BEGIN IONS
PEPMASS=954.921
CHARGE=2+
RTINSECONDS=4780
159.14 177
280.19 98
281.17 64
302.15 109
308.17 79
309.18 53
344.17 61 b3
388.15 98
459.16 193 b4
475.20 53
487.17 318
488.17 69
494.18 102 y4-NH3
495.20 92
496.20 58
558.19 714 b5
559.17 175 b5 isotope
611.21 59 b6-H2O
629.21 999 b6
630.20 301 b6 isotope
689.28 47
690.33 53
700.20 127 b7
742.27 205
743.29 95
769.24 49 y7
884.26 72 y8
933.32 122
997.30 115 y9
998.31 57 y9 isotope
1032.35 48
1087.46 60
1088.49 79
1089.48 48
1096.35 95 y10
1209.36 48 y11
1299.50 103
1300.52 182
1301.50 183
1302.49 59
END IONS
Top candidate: (+42.01)-ADDDVAALVIDNGSGM(+15.99)C(+57.02)K
Posterior probability: 99%
PTMs: acetylation on the N-terminus, oxidation on M16 and carbamidomethylation on C17 | Calculated mass: 1907.8241 Da | Share of listed intensity explained: 55% | Bond coverage: 9 of 17 | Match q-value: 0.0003 | Observed mass: 1907.827 Da | Order not fixed by the main ion series: A1-D3, N12-K18

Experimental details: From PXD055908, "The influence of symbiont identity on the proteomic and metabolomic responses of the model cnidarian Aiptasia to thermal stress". The sample was taken from Exaiptasia diaphana. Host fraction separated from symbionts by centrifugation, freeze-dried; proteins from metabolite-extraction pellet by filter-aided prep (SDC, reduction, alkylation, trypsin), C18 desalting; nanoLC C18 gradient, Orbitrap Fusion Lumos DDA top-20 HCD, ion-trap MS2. Digestion enzyme: trypsin. MS/MS on Orbitrap Fusion Lumos, fragmentation by HCD. The fragment scans are low resolution (about ±0.5 m/z).